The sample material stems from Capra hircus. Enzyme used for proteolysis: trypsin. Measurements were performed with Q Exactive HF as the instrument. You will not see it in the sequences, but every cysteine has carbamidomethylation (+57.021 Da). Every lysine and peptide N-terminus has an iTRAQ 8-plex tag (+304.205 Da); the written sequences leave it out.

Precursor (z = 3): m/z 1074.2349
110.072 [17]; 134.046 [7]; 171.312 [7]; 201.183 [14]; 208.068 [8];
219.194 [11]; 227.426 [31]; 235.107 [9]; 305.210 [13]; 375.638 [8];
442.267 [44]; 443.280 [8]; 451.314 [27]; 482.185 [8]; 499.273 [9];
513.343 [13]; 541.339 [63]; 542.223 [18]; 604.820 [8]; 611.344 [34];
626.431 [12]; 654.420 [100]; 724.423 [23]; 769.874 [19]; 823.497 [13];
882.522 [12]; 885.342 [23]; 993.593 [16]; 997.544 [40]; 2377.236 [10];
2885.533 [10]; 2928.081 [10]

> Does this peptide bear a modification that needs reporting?
No modification to report.

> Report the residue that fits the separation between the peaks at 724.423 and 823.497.
The observed gap, 99.074, agrees with the residue mass of valine (V), 99.068.

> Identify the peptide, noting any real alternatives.
HVIPMDPNTNDLFSAVGDGIVLCK
How sure: 99%
Not ruled out: none close

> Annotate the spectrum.
110.072 imm. H, 235.107 internal FS, 305.210 cleaved tag, 442.267 b1, 451.314 y1, 499.273 b6(2+), 513.343 a2, 541.339 b2, 604.820 b8(2+), 611.344 y2, 626.431 a3, 654.420 b3, 724.423 y3, 769.874 b11(2+), 823.497 y4, 882.522 b5, 993.593 y6, 997.544 b6